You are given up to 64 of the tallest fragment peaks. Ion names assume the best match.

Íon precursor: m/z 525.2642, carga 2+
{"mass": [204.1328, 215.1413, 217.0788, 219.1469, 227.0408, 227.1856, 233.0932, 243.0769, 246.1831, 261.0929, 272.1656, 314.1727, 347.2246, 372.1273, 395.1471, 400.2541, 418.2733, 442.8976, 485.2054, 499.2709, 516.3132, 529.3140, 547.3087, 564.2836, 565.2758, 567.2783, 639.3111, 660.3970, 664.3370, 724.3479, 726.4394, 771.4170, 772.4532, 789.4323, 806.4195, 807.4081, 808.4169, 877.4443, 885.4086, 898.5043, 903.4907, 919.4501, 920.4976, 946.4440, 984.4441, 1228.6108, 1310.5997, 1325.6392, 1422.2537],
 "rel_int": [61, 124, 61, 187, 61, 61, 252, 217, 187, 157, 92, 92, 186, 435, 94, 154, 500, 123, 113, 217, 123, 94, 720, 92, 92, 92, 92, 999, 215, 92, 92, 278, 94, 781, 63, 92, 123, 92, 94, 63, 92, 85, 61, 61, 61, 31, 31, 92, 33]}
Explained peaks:
y2 +VK	246.1831
y3 +T	347.2246
y4 +A	418.2733
y5 +E	547.3087
y6 +L	660.3970
y7 +E	789.4323
y8 +M	920.4976
b2 +EM	261.0929
y4-H2O	400.2541
y7-H2O	771.4170
b2-H2O	243.0769
b3-H2O	372.1273
b4-H2O	485.2054
b8-H2O	885.4086
a2	233.0932
LEA internal	314.1727
Possible sequences: {"EMELEATVK": 0.99}
PTMs: none | Calculated mass: 1048.5111 Da | Order taken from the database: V8-K9

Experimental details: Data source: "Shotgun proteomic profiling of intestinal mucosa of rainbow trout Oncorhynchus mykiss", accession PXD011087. Derived from Oncorhynchus mykiss. Rainbow trout were bath-exposed to Yersinia ruckeri biotype 1 (CSF007-82) or biotype 2 (A7959-11), or mock-exposed to sterile broth, and the posterior intestinal mucosa was sampled to profile proteome changes. Pools of three fish form three biological replicates per group; these runs are the information-dependent acquisition runs at 3 days post exposure. Sample conditions: material: posterior intestinal mucosa; treatment: mock exposure (sterile tryptic soya broth); time: 3 days post exposure; extract: FASP tryptic digest. Proteins were proteolysed with trypsin. Acquisition instrument: TripleTOF 5600.